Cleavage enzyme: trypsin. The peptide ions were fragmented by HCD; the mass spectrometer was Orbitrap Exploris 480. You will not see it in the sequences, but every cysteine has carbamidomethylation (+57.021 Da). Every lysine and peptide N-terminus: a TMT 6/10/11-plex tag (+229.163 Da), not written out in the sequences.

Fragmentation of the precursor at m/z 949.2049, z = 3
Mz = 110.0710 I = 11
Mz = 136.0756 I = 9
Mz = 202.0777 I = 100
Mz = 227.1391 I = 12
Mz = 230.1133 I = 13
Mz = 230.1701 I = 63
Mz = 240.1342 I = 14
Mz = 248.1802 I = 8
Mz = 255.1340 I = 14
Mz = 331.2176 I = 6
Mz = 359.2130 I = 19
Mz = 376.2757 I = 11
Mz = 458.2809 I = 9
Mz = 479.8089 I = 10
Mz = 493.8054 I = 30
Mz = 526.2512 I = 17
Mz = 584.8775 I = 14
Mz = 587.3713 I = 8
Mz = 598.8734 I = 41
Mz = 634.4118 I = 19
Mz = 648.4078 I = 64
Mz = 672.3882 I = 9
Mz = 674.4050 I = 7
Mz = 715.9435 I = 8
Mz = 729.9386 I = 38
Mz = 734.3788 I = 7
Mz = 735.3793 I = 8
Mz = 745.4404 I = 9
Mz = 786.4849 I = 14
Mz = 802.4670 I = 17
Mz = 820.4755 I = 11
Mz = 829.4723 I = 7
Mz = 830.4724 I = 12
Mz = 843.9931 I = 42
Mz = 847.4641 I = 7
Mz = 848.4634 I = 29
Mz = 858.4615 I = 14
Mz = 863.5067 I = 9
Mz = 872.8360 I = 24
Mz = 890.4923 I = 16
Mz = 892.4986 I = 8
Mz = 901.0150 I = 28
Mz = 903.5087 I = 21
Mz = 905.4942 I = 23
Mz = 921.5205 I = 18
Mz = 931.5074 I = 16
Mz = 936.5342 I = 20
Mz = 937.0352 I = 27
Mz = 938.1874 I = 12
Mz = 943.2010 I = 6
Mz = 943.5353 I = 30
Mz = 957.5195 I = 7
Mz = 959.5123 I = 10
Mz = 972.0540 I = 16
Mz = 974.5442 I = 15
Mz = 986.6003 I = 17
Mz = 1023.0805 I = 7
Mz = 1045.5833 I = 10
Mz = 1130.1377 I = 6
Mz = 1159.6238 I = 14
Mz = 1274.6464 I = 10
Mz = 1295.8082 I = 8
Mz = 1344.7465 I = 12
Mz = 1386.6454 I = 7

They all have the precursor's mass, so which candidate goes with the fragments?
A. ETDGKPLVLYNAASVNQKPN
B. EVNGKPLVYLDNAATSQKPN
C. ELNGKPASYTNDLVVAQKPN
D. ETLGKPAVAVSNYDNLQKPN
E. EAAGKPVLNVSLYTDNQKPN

Candidate B, EVNGKPLVYLDNAATSQKPN. Looking at matched b and y ions, we get 5 for A, 21 for B, 5 for C, 4 for D and 6 for E.

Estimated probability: 99%
Peak labels: y2 +PN = 230.11 | y3 +K = 587.37 | y5 +SQ = 802.47 | y6 +T = 903.51 | y7 +A = 974.54 | y8 +A = 1045.58 | y9 +N = 1159.62 | y10 +D = 1274.65 | b1 +E = 359.21 | b2 +V = 458.28 | b5 +NGK = 986.60 | b5 2+ = 493.81 | b7 2+ +PL = 598.87 | b8 +V = 1295.81 | b8 2+ = 648.41 | b9 2+ +Y = 729.94 | b10 2+ +L = 786.48 | b11 2+ +D = 843.99 | b12 2+ +N = 901.02 | b13 2+ +A = 936.53 | b14 2+ +A = 972.05 | y7-NH3 = 957.52 | b12-NH3 2+ = 892.50 | a1 = 331.22 | precursor-H2O 3+ = 943.20 | precursor-NH3 3+ = 943.54 | internal TSQK = 674.41 | Y immonium = 136.08 | cleaved tag = 230.17 | b13 2+ iso1 = 937.04